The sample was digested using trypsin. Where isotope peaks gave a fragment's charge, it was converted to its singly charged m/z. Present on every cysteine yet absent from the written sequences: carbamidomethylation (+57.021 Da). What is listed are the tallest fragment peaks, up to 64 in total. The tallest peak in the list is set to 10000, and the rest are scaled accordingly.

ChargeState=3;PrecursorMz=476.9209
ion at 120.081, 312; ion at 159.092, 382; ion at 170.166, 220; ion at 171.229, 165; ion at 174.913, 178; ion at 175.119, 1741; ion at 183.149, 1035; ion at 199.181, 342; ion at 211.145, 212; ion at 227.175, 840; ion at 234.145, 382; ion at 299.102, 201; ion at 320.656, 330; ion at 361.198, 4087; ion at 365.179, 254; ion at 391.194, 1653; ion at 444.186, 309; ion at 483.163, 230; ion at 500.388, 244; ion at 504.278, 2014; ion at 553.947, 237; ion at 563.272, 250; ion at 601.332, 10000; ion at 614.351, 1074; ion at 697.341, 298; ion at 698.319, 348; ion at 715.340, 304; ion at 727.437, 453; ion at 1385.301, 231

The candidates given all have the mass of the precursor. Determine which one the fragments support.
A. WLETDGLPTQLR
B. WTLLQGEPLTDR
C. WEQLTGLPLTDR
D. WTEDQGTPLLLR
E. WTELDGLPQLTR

C: WEQLTGLPLTDR.

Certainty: secure, 99%
Labelled peaks: 159.092 [imm. W], 175.119 [y1], 183.149 [int LP-CO], 211.145 [int LP], 391.194 [y3], 444.186 [b3], 504.278 [y4], 601.332 [y5], 698.319 [b6-NH3], 715.340 [b6]